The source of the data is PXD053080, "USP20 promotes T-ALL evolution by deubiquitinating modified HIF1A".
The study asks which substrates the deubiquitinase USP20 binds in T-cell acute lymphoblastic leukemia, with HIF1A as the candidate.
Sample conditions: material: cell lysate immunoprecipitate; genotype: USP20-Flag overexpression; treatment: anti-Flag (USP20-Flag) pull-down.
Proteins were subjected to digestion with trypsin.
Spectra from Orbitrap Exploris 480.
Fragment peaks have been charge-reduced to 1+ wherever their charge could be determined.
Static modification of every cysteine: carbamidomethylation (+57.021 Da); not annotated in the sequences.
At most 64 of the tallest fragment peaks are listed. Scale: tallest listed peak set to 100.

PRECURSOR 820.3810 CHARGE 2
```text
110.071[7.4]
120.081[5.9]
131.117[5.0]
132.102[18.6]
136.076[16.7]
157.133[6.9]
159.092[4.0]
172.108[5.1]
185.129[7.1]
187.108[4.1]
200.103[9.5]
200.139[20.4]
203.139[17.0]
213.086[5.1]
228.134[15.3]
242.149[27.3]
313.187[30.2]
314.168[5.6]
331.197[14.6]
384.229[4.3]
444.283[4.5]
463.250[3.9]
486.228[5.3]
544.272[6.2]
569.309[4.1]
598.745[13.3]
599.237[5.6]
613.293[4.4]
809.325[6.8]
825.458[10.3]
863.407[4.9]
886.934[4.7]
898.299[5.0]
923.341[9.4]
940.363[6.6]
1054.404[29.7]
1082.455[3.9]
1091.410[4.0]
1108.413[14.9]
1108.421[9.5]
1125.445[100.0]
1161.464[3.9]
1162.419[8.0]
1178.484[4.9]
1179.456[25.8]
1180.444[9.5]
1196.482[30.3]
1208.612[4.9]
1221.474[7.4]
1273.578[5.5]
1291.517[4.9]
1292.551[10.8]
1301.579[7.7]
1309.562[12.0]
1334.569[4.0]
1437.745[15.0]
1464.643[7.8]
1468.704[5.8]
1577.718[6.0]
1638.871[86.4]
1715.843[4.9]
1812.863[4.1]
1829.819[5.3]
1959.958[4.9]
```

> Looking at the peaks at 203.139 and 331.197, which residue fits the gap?
The gap comes to 128.058. The residue that fits is glutamine (Q), residue mass 128.059.

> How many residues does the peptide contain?
Residues: 15.

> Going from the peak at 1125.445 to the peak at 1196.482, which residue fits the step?
The interval measures 71.037 and matches alanine (A), residue mass 71.037.

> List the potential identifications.
1) NLGNSCYMNAALQAL (confidence 0.99)

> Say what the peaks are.
132.102  y1
203.139  y2
331.197  y3
444.283  y4
228.134  b2
486.228  b5
809.325  b7
940.363  b8
1054.404  b9
1125.445  b10
1196.482  b11
1309.562  b12
185.129  y2-H2O
313.187  y3-H2O
314.168  y3-NH3
923.341  b8-NH3
1108.421  b10-NH3
1179.456  b11-NH3
200.139  a2
172.108  QA-CO internal
200.103  QA internal
242.149  LQ internal
136.076  Imm-Y

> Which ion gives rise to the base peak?
m/z 1125.445 is b10: the first 10 residues (NLGNSCYMNA), charge 1+.